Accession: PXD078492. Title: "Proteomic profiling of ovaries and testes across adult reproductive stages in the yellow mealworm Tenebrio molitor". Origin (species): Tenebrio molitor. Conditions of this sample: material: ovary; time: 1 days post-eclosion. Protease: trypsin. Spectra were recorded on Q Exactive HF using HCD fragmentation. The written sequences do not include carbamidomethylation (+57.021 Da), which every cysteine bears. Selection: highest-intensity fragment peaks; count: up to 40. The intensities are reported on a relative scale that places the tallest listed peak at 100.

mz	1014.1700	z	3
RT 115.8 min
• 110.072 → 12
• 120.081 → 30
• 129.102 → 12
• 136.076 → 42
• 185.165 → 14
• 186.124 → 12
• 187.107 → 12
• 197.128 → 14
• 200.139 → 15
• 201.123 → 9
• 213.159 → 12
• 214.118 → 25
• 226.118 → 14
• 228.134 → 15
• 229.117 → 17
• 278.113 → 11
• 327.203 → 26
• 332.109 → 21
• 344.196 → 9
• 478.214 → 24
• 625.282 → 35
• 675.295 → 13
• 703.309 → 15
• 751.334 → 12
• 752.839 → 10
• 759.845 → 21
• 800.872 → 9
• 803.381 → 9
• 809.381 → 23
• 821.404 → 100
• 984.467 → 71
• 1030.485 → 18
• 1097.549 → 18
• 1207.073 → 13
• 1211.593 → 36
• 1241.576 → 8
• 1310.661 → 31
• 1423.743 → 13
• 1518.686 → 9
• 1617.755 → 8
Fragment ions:
  478.21 y4
  625.28 y5
  821.40 y7
  984.47 y8
  1097.55 y9
  1211.59 y10
  1310.66 y11
  1423.74 y12
  229.12 b2
  1030.49 b9
  1241.58 b11
  1518.69 b13
  759.85 b13(2+)
  1617.76 b14
  809.38 b14(2+)
  129.10 y1-H2O
  751.33 b13-NH3(2+)
  800.87 b14-NH3(2+)
  201.12 a2
  185.17 int. VI-CO
  186.12 int. NV-CO
  197.13 int. PV
  200.14 int. NI-CO
  213.16 int. VI
  214.12 int. NV
  228.13 int. NI
  278.11 int. NY
  327.20 int. NVI
  332.11 int. SED
  344.20 int. PVF
  675.30 int. PVFSED
  110.07 immonium H
  120.08 immonium F
  136.08 immonium Y
Plausible peptides: {"IDSTFTIHDPNYNVIVNIYPVFSEDK": "90%"}
Modifications: none
Elemental formula: C140H206N32O44
Intensity explained: 91%
Bonds covered: 12 of 25
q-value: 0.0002
Order taken from the database: I1-D2, S3-D9, P10-N11, Y12-N13, P20-V21, S23-K26